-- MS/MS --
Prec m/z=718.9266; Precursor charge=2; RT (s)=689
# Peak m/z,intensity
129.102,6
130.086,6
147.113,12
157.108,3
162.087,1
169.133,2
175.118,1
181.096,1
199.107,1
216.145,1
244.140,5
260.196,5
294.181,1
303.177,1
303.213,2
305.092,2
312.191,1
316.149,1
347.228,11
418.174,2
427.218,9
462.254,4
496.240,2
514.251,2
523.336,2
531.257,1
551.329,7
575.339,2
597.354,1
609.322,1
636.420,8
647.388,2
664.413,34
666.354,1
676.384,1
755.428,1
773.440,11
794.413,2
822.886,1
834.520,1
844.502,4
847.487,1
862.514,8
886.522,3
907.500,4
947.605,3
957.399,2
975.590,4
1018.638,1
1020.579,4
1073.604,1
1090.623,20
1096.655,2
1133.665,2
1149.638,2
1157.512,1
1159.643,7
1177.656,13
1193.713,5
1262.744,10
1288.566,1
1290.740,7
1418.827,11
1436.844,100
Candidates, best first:
  RSPPILPTLDSLK (99%)
Elemental formula: C65H113N17O19
Precursor mass error: -0.8 ppm
Intensity explained: 86%
Fragment matches:
y1-18 129.10
y1-17 130.09
y1 147.11
internal PT-18 181.10
internal PT 199.11
a2 216.15
b2 244.14
y2 260.20
internal LPT-18 294.18
internal LPT 312.19
internal LDS 316.15
y3 347.23
internal PTLD 427.22
y4 462.25
internal PTLDS 514.25
a5 523.34
b5 551.33
y5 575.34
y11^2+ 597.35
a6 636.42
b6-17 647.39
b6 664.41
y6 676.38
y7-18 755.43
y7 773.44
a8 834.52
b8-18 844.50
b8 862.51
y8 886.52
a9 947.61
b9 975.59
b10-17 1073.60
b10 1090.62
y10 1096.66
b11-18 1159.64
b11 1177.66
y11 1193.71
y12-18 1262.74
b12 1290.74
parent 1436.84

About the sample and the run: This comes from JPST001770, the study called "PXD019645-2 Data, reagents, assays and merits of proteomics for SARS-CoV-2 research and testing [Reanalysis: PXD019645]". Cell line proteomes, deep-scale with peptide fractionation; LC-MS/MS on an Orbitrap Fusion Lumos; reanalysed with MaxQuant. Cleaved with trypsin. Recorded on Orbitrap Fusion Lumos.